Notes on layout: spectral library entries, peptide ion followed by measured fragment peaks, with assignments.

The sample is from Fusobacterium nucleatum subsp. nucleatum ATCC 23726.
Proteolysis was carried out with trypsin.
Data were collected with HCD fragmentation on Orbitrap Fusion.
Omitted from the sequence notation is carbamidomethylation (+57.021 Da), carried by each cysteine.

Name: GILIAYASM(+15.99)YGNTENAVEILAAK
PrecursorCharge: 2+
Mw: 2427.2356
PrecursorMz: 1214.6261
masses: [171.113, 173.439, 185.130, 199.180, 207.113, 218.150, 227.175, 235.108, 239.176, 242.150, 284.197, 289.187, 292.129, 298.212, 310.214, 327.239, 334.178, 348.191, 355.235, 356.231, 360.187, 363.162, 366.276, 369.283, 377.219, 387.177, 397.280, 398.158, 402.267, 405.214, 419.236, 423.297, 426.271, 428.273, 431.225, 440.324, 441.339, 448.253, 468.320, 469.184, 473.274, 476.248, 477.239, 490.302, 500.256, 515.352, 516.348, 518.297, 527.292, 544.311, 561.336, 586.363, 589.330, 603.392, 613.344, 626.385, 631.373, 644.397, 658.356, 669.287, 670.279, 702.413, 733.286, 743.467, 744.459, 799.325, 814.512, 823.419, 832.354, 911.448, 928.531, 961.400, 967.362, 978.416, 984.394, 1055.448, 1057.577, 1091.519, 1158.627, 1204.571, 1218.475, 1219.529, 1272.670, 1312.666, 1329.700, 1332.648, 1475.739, 1492.761, 1575.795, 1576.756, 1662.821, 1663.832, 1664.811, 1726.823, 1728.847, 1733.870, 1734.894, 1735.863, 1797.893, 1897.992]
heights: [34, 61, 6, 17, 6, 24, 18, 10, 18, 27, 100, 35, 8, 15, 12, 19, 7, 9, 58, 13, 6, 6, 5, 8, 12, 6, 20, 5, 46, 20, 5, 8, 12, 6, 9, 17, 5, 12, 19, 6, 14, 21, 6, 15, 6, 27, 8, 25, 5, 7, 13, 8, 19, 7, 6, 5, 8, 37, 5, 4, 5, 8, 7, 17, 7, 6, 11, 6, 6, 8, 18, 6, 5, 5, 6, 6, 15, 7, 14, 5, 6, 5, 11, 6, 32, 5, 6, 20, 5, 7, 9, 12, 5, 11, 6, 10, 9, 5, 6, 7]
annotation: ["b2", null, null, null, null, "y2", null, null, null, null, "b3", "y3", null, "internal LIA", null, null, null, "internal IAY", null, null, null, null, null, "a4", null, null, "b4", null, "y4", null, null, null, null, null, null, "a5", null, null, "b5", null, null, null, null, null, null, "y5", null, null, null, null, null, null, null, null, null, "y6-H2O", "b6", "y6", null, null, null, "b7", null, "y7", null, null, "y8", null, null, null, "y9", null, null, null, null, null, "y10", null, "y11", null, null, null, "y12", "y13-NH3", "y13", null, "y14-NH3", "y14", "y15-CH4SO", null, "y16-CH4SO", "y16-CH4SO isotope", null, "y16", null, "y17-CH4SO", null, null, "y17", null]
Estimated confidence: secure

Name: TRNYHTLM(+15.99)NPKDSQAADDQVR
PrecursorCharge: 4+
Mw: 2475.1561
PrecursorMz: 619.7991
masses: [173.440, 175.119, 216.099, 226.155, 239.112, 244.166, 250.119, 300.655, 322.668, 336.665, 364.186, 365.177, 373.200, 378.184, 387.189, 397.161, 402.248, 415.175, 420.722, 427.220, 429.735, 434.726, 439.743, 440.226, 443.732, 448.745, 471.742, 475.235, 480.746, 485.262, 495.236, 496.902, 499.231, 500.250, 507.268, 508.252, 517.269, 517.744, 531.260, 531.597, 535.264, 542.266, 549.241, 552.263, 555.272, 558.762, 559.279, 560.269, 560.780, 562.594, 565.268, 574.272, 575.267, 578.293, 580.274, 586.284, 587.297, 593.275, 597.271, 601.300, 602.283, 603.262, 610.294, 610.790, 611.024, 612.285, 615.800, 622.810, 623.292, 629.308, 631.314, 632.304, 665.334, 665.824, 672.325, 703.339, 712.354, 717.320, 722.368, 759.414, 760.428, 763.858, 773.373, 774.378, 776.367, 779.370, 787.366, 795.864, 823.421, 824.440, 885.412, 886.434, 902.456, 903.454, 960.477, 989.459, 1104.495, 1105.483, 1147.553, 1148.534]
heights: [51, 17, 7, 23, 9, 26, 31, 9, 37, 26, 13, 13, 10, 24, 45, 18, 33, 16, 9, 17, 9, 10, 8, 8, 12, 10, 24, 10, 30, 7, 6, 9, 8, 7, 13, 9, 66, 12, 8, 12, 31, 9, 7, 11, 13, 7, 12, 8, 7, 11, 10, 34, 13, 18, 9, 9, 17, 8, 8, 9, 16, 8, 28, 32, 10, 11, 8, 18, 10, 9, 14, 93, 12, 17, 34, 100, 9, 9, 17, 13, 9, 8, 8, 91, 10, 9, 8, 11, 31, 17, 12, 15, 9, 11, 19, 18, 23, 14, 8, 9]
annotation: [null, "y1", "internal SQ", "internal PK", null, null, null, null, null, "b5 2+", null, null, null, "b6-H2O 2+", "b6 2+", null, "y3", "internal NYH", null, null, null, "b7-H2O 2+", null, null, "b7 2+", null, null, null, null, null, "y9 2+", null, null, "y4-NH3", "a4", null, "y4", null, null, null, "b4", null, null, null, null, null, null, null, null, null, "b9-H2O 2+", "b9 2+", null, null, null, null, null, null, null, null, "y16 3+", null, null, null, null, null, null, null, null, null, null, "y5", "y12 2+", null, "b5", "y6", null, null, null, null, null, null, "b6", "y7", null, "b13-NH3 2+", null, "y14 2+", null, null, "y8-NH3", null, null, null, null, "y9", "y10", null, null, null]
Estimated confidence: secure

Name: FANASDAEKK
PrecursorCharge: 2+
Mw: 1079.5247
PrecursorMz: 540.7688
masses: [110.072, 120.063, 120.080, 129.102, 147.112, 158.094, 173.412, 173.446, 173.478, 186.089, 191.118, 192.119, 219.113, 240.133, 275.208, 328.085, 333.152, 403.159, 413.224, 431.720, 475.286, 479.803, 588.233, 590.323, 677.351, 748.385, 845.389, 862.426, 863.416, 933.464]
heights: [5, 7, 100, 25, 9, 9, 12, 93, 10, 12, 57, 8, 26, 6, 18, 6, 12, 6, 10, 6, 13, 6, 8, 10, 31, 20, 10, 42, 17, 17]
annotation: [null, null, "Imm-F", "y1-H2O", "y1", "internal AN-CO", null, null, null, "internal AN", "a2", "a2 isotope", "b2", null, "y2", null, "b3", null, null, "y8 2+", "y4", null, "b6-H2O", "y5", "y6", "y7", "y8-NH3", "y8", null, "y9"]
Estimated confidence: secure

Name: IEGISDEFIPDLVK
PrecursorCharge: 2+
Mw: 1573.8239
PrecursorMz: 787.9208
masses: [136.076, 143.118, 146.096, 147.090, 147.113, 169.061, 171.113, 173.430, 173.467, 175.121, 181.061, 183.114, 185.165, 187.072, 197.127, 201.123, 203.066, 213.088, 213.159, 215.140, 216.098, 217.093, 221.092, 227.177, 229.118, 241.194, 243.135, 245.078, 246.182, 254.150, 258.146, 259.185, 272.161, 277.116, 282.147, 283.143, 300.156, 310.175, 316.149, 326.173, 332.110, 350.140, 359.267, 363.167, 367.237, 369.181, 385.246, 390.197, 392.148, 397.247, 398.240, 413.240, 425.240, 429.188, 439.254, 451.202, 461.167, 466.218, 474.296, 479.181, 484.205, 505.223, 536.317, 538.328, 547.242, 553.330, 571.347, 573.344, 574.274, 592.266, 593.290, 613.255, 631.269, 643.330, 649.290, 684.431, 698.302, 762.353, 774.375, 778.329, 806.403, 831.494, 846.432, 942.515, 960.534, 1065.508, 1075.556, 1076.573, 1144.613, 1162.601, 1332.701, 1333.680, 1334.727]
heights: [7, 14, 3, 1, 9, 2, 4, 21, 10, 3, 3, 2, 1, 7, 2, 2, 3, 8, 2, 39, 17, 2, 2, 2, 2, 5, 47, 3, 6, 5, 4, 3, 3, 2, 5, 3, 65, 2, 2, 30, 12, 4, 9, 2, 2, 3, 17, 2, 5, 8, 3, 3, 15, 2, 3, 2, 3, 2, 3, 12, 3, 2, 2, 3, 2, 4, 100, 7, 2, 8, 4, 5, 4, 3, 4, 15, 2, 2, 3, 3, 2, 12, 2, 3, 8, 3, 10, 7, 2, 31, 11, 8, 4]
annotation: [null, "internal GI-CO", null, null, "y1", "internal EG-H2O", "internal GI", null, null, null, null, "internal IS-H2O", "internal LV-CO", "internal EG", null, "internal IS", "internal SD", "internal PD", "internal LV", "a2", null, null, null, null, "internal DL", null, "b2", "internal DE", "y2", null, "internal GIS", null, "a3", null, "b3-H2O", null, "b3", null, "internal ISD", "internal IPD", "internal SDE", null, "y3", null, null, null, "a4", null, "internal DEF", null, null, "b4", "internal PDLV", null, "internal IPDL", null, null, null, "y4", "internal SDEF", null, null, null, null, null, "y5-H2O", "y5", null, null, null, null, null, null, null, null, "y6", null, null, null, null, null, "y7", null, null, "y8", null, "y9", null, null, "y10", "y12", null, null]
Estimated confidence: secure